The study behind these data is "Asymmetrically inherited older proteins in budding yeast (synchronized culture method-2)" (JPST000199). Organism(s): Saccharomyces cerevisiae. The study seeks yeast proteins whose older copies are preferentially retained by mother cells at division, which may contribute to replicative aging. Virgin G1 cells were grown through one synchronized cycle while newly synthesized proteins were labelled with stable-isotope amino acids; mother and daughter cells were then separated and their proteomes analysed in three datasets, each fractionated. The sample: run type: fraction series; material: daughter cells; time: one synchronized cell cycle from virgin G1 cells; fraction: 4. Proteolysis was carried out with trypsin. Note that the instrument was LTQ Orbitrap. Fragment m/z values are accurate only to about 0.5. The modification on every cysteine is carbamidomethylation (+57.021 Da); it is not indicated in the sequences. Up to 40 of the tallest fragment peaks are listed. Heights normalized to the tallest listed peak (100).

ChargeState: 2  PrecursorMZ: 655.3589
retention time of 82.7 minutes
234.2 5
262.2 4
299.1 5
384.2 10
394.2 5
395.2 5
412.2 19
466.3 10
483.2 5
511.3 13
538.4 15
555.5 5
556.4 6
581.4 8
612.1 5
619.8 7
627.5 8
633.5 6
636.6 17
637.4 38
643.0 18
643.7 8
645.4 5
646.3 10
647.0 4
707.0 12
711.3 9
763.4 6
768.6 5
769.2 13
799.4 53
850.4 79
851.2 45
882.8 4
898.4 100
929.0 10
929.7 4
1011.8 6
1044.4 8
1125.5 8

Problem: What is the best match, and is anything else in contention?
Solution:
1. SPNIVFADAELK[+6.0201]	confident

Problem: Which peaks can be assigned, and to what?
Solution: y4 at 466.3; y5 at 581.4; y7 at 799.4; y8 at 898.4; y9 at 1011.8; y10 at 1125.5; y11^2 at 612.1; b3 at 299.1; b4 at 412.2; b5 at 511.3; b10 at 1044.4; b4-18 at 394.2; b7-18 at 711.3; a4 at 384.2; a5 at 483.2; precursor-18^2 at 646.3

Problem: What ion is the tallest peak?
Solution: m/z 898.4 is labelled y8, which refers to the last 8 residues (VFADAELK), charge 1+.

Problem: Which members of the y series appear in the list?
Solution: y4, y5, y7, y8, y9, y10 and y11.